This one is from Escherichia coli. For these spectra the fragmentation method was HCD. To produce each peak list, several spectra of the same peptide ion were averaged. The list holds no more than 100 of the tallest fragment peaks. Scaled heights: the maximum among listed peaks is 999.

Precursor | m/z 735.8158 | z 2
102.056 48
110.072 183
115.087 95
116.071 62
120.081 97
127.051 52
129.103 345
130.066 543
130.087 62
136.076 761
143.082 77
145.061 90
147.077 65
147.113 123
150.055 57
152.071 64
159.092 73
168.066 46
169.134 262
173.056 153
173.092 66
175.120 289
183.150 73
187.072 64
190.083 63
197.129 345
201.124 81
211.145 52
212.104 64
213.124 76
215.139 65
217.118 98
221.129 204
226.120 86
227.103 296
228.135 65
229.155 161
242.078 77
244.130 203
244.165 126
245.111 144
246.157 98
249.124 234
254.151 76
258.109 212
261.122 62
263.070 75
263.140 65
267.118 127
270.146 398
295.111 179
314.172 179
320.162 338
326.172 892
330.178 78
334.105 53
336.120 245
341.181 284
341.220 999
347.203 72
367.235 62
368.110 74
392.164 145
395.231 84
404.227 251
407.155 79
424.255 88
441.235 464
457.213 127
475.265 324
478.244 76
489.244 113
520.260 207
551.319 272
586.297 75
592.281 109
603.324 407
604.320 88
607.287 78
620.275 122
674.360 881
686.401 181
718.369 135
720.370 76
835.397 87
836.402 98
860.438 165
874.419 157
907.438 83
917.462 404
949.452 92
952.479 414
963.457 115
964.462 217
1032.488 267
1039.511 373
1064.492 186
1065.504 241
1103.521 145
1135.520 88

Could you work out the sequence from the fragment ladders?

Precursor m/z 735.8158 at 2+ works out to 1469.617 Da neutral mass.

y ladder (C-terminus first), start = water + proton (19.018):
y1 175.120: +156.102 = R
y2 246.157: +71.037 = A
y3 347.203: +101.046 = T
y4 404.227: +57.024 = G
y5 475.265: +71.038 = A
y6 603.324: +128.059 = Q
y7 674.360: +71.036 = A
y8 860.438: +186.078 = W
y9 917.462: +57.024 = G
y10 1032.488: +115.026 = D
y11 1103.521: +71.033 = A
Delta (MH+ - last y): 367.10 = a gap, left open

b series read N-terminus first; origin at a proton (1.007):
b2 173.056: +172.049 = a gap (could be D + G, in either order)
b3 368.110: +195.054 = Y(+31.99)

These steps get as far as <172.049>Y[+31.9898]ADGWAQAGTAR, leaving the gaps open.

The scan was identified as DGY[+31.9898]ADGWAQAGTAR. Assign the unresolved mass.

- DG: calculated 172.048, observed 172.049
Whole peptide: calculated 1469.617 Da, measured 1469.617.

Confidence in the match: 99%
Fragment assignments: 674.36 [y7], 136.08 [imm Y], 603.32 [y6], 917.46 [y9], 475.27 [y5], 175.12 [y1], 1032.49 [y10], 404.23 [y4], 860.44 [y8], 173.06 [b2], 1103.52 [y11], 246.16 [y2], 145.06 [a2], 604.32 [y6 isotope], 330.18 [y3-NH3], 586.30 [y6-NH3], 368.11 [b3], 159.09 [imm W], 347.20 [y3]